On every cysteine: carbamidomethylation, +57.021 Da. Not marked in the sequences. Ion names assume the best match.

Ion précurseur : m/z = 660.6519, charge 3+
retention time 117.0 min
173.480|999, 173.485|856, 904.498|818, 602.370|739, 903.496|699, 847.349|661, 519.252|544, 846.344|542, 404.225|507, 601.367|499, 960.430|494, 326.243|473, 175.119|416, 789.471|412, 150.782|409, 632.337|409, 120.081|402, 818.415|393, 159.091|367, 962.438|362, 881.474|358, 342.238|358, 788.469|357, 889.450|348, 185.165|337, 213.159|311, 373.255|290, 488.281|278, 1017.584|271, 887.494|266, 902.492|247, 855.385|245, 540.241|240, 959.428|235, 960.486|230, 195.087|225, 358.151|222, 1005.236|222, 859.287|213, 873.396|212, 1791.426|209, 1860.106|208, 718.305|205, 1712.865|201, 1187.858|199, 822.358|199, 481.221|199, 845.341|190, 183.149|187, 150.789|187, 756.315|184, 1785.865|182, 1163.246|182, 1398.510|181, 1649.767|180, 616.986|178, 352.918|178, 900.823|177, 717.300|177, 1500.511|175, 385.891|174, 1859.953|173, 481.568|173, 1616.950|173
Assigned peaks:
  519.25 y5
  404.23 y4
  175.12 y1
  632.34 y6
  120.08 immonium F
  818.42 y7
  159.09 immonium W
  889.45 y8
  855.39 b10-H2O
  960.49 y9
  873.40 b10
Proposed peptide: TESGAVDAAAFAAWLDAASR
Probability correct: 0.90
Close rivals: n/a
Modified residues: none | Molecular formula: C86H130N24O30 | Calculated monoisotopic mass: 1978.9385 Da | Precursor error: -2.3 ppm | Intensity explained: 19% | Neutral mass: 1978.934 Da | Residues whose order the peaks leave open: T1-A10, A17-S19

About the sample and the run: The sample was taken from Chlamydomonas reinhardtii. Sample conditions: material: soluble secretome of mating gametes; extract: SDS-PAGE gel slice, tryptic digest. Protease for the digest: trypsin. Instrument: Orbitrap Fusion; fragmentation: HCD.